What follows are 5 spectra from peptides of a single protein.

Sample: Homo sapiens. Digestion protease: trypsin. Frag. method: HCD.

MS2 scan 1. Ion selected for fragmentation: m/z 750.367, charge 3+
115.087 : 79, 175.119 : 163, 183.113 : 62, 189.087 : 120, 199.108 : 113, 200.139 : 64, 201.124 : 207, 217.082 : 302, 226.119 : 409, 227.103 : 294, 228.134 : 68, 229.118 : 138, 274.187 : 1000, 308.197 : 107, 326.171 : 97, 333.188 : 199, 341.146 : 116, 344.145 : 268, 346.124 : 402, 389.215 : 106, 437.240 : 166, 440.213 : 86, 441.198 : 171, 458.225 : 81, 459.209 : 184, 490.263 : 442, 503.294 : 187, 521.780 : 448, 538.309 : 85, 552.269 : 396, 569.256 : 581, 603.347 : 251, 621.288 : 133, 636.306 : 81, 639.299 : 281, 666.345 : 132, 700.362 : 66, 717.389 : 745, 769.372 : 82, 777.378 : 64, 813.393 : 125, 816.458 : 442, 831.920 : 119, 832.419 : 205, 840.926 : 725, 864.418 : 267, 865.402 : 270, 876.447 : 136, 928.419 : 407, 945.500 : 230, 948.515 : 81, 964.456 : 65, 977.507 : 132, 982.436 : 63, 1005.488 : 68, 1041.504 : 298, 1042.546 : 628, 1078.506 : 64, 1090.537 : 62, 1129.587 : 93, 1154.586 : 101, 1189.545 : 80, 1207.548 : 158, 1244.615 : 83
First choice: N[+0.9840]LDPQPPIEDSPEVNITDVR
Estimated confidence: almost certain, 99%
Marked peaks: 175.119 [y(1)] | 189.087 [internal TD-CO] | 199.108 [internal PE-CO] | 200.139 [internal NI-CO] | 201.124 [a(2)] | 217.082 [internal TD] | 226.119 [internal PQ] | 227.103 [internal PE] | 228.134 [internal NI] | 229.118 [b(2)] | 274.187 [y(2)] | 308.197 [internal PPI] | 326.171 [internal LDP] | 341.146 [internal DPQ] | 344.145 [b(3)] | 389.215 [y(3)] | 437.240 [internal PPIE] | 440.213 [internal PEVN] | 441.198 [b(4)] | 490.263 [y(4)] | 521.780 [y(9)^2] | 552.269 [internal PPIED] | 569.256 [b(5)] | 603.347 [y(5)] | 639.299 [internal PPIEDS] | 700.362 [y(6)-NH3] | 717.389 [y(6)] | 816.458 [y(7)] | 831.920 [y(15)-H2O^2] | 832.419 [y(15)-NH3^2] | 840.926 [y(15)^2] | 876.447 [b(8)] | 945.500 [y(8)] | 1005.488 [b(9)] | 1042.546 [y(9)] | 1129.587 [y(10)] | 1189.545 [b(11)-H2O] | 1207.548 [b(11)] | 1244.615 [y(11)]

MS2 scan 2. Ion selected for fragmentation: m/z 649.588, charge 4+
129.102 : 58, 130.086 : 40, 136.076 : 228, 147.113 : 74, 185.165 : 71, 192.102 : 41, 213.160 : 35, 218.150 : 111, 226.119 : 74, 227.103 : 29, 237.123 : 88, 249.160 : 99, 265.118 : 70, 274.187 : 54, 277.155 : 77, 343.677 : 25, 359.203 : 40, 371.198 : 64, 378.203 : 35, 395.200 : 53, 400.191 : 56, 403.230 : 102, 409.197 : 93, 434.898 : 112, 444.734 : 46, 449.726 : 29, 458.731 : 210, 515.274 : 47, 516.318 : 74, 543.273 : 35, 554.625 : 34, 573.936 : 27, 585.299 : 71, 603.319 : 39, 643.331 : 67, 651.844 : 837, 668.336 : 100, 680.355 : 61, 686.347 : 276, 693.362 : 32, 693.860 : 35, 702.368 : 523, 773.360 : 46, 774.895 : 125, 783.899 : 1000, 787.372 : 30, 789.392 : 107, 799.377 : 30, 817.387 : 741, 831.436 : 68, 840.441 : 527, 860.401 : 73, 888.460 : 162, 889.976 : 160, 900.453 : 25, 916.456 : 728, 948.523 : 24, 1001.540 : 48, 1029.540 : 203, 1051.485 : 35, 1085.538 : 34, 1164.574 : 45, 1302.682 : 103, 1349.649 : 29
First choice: TTRPETMVIYTPQERFEIGQAK
Estimated confidence: almost certain, 99%
Marked peaks: 129.102 [y(1)-H2O] | 130.086 [y(1)-NH3] | 136.076 [Y immonium] | 147.113 [y(1)] | 185.165 [internal VI-CO] | 213.160 [internal VI] | 218.150 [y(2)] | 226.119 [internal PQ] | 227.103 [internal PE] | 237.123 [internal YT-CO] | 249.160 [internal IY-CO] | 265.118 [internal YT] | 277.155 [internal IY] | 343.677 [b(6)^2] | 359.203 [b(3)] | 378.203 [internal IYT] | 400.191 [b(7)-H2O^2] | 403.230 [y(4)] | 409.197 [b(7)^2] | 434.898 [y(11)^3] | 449.726 [b(8)-H2O^2] | 458.731 [b(8)^2] | 515.274 [b(9)^2] | 516.318 [y(5)] | 585.299 [b(5)] | 603.319 [y(10)^2] | 643.331 [y(11)-NH3^2] | 651.844 [y(11)^2] | 668.336 [b(6)-H2O] | 686.347 [b(6)] | 693.362 [y(12)-H2O^2] | 693.860 [y(12)-NH3^2] | 702.368 [y(12)^2] | 774.895 [y(13)-H2O^2] | 783.899 [y(13)^2] | 787.372 [internal PQERFE] | 789.392 [a(7)] | 799.377 [b(7)-H2O] | 817.387 [b(7)] | 831.436 [y(14)-H2O^2] | 840.441 [y(14)^2] | 888.460 [a(8)] | 889.976 [y(15)^2] | 916.456 [b(8)] | 948.523 [y(8)] | 1001.540 [a(9)] | 1029.540 [b(9)] | 1302.682 [y(11)]

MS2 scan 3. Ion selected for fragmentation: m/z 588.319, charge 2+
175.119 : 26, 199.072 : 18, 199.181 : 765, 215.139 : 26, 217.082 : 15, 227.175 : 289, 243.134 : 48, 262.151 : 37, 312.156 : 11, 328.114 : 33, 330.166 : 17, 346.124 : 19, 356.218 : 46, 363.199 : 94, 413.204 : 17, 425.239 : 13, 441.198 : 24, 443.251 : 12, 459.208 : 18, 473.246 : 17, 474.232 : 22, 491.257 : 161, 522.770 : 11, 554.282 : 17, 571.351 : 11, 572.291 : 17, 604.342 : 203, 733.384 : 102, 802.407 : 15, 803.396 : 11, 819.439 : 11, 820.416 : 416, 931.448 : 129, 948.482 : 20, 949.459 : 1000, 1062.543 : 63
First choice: LIESQ[+0.9840]IQTSR
Estimated confidence: almost certain, 99%
Marked peaks: 175.119 [y(1)] | 199.072 [internal ES-H2O] | 199.181 [a(2)] | 215.139 [internal IE-CO] | 217.082 [internal ES] | 227.175 [b(2)] | 243.134 [internal IE] | 262.151 [y(2)] | 312.156 [internal IES-H2O] | 328.114 [internal ESQ[+0.9840]-H2O] | 330.166 [internal IES] | 346.124 [internal ESQ[+0.9840]] | 356.218 [b(3)] | 363.199 [y(3)] | 425.239 [b(4)-H2O] | 443.251 [b(4)] | 459.208 [internal IESQ[+0.9840]] | 473.246 [y(4)-H2O] | 474.232 [y(4)-NH3] | 491.257 [y(4)] | 522.770 [y(9)-H2O^2] | 554.282 [b(5)-H2O] | 572.291 [b(5)] | 604.342 [y(5)] | 733.384 [y(6)] | 802.407 [y(7)-H2O] | 803.396 [y(7)-NH3] | 820.416 [y(7)] | 931.448 [y(8)-H2O] | 949.459 [y(8)] | 1062.543 [y(9)]

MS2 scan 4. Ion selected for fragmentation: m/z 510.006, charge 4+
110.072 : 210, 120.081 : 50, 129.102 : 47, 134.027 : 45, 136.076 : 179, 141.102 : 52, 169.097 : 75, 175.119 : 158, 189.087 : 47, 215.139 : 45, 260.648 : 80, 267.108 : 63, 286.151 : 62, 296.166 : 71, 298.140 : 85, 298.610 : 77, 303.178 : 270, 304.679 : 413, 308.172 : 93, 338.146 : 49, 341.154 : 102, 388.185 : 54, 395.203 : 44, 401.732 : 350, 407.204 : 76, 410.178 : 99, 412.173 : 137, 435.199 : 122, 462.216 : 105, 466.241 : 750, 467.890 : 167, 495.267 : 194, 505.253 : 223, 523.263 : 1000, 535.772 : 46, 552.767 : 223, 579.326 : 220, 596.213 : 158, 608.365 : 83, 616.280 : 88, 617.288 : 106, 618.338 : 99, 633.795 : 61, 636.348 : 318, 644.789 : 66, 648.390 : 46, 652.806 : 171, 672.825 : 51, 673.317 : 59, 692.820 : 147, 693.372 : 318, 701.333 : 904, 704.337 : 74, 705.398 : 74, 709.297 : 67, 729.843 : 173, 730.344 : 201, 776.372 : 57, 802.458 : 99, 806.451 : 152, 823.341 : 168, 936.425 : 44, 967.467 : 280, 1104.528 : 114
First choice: LGHSGALPAEHC[+57.0215]IN[+0.9840]IYQR
Estimated confidence: almost certain, 99%
Marked peaks: 110.072 [H immonium] | 136.076 [Y immonium] | 141.102 [internal PA-CO] | 169.097 [internal PA] | 175.119 [y(1)] | 267.108 [internal EH] | 286.151 [y(2)-NH3] | 298.140 [internal PAE] | 303.178 [y(2)] | 308.172 [b(3)] | 338.146 [internal AEH] | 395.203 [b(4)] | 435.199 [internal PAEH] | 466.241 [y(3)] | 467.890 [y(11)^3] | 495.267 [a(6)] | 505.253 [b(6)-H2O] | 523.263 [b(6)] | 535.772 [b(11)^2] | 552.767 [y(8)^2] | 579.326 [y(4)] | 617.288 [y(9)^2] | 618.338 [b(7)-H2O] | 636.348 [b(7)] | 652.806 [y(10)^2] | 692.820 [y(11)-NH3^2] | 701.333 [y(11)^2] | 729.843 [b(14)^2] | 730.344 [b(14)^2 M+1] | 967.467 [y(7)] | 1104.528 [y(8)]

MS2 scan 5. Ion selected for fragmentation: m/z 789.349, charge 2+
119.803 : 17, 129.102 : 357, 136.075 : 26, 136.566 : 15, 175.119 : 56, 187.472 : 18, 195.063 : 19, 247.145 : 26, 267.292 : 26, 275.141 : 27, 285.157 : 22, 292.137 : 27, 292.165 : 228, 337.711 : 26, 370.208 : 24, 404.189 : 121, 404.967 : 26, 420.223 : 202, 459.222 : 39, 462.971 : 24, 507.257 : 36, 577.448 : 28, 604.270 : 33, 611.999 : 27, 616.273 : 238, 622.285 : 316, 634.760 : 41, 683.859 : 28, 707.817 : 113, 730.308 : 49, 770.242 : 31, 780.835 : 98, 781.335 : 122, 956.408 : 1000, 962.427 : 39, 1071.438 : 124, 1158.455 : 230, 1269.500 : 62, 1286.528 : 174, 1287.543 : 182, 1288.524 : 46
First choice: YKQSDPENPDNDR
Estimated confidence: almost certain, 99%
Marked peaks: 136.075 [Y immonium] | 175.119 [y(1)] | 275.141 [b(2)-NH3] | 292.165 [b(2)] | 404.189 [y(3)] | 420.223 [b(3)] | 459.222 [internal KQSD] | 507.257 [b(4)] | 604.270 [b(5)-H2O] | 616.273 [y(5)] | 622.285 [b(5)] | 634.760 [y(11)-H2O^2] | 707.817 [y(12)^2] | 730.308 [y(6)] | 780.835 [precursor-NH3^2] | 781.335 [precursor-NH3^2 M+1] | 956.408 [y(8)] | 962.427 [b(8)] | 1071.438 [y(9)] | 1158.455 [y(10)] | 1269.500 [y(11)-NH3] | 1286.528 [y(11)] | 1288.524 [b(11)]

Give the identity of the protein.
Transketolase-like protein 1 (TKTL1, P51854).

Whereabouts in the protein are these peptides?
YKQSDPENPDNDR (67-79), LGHSGALPAEHCINIYQR (158-175), LIESQIQTSR (247-256), NLDPQPPIEDSPEVNITDVR (257-276), TTRPETMVIYTPQERFEIGQAK (446-467).

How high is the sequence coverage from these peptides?
Of 596 residues, they cover 83 (14%).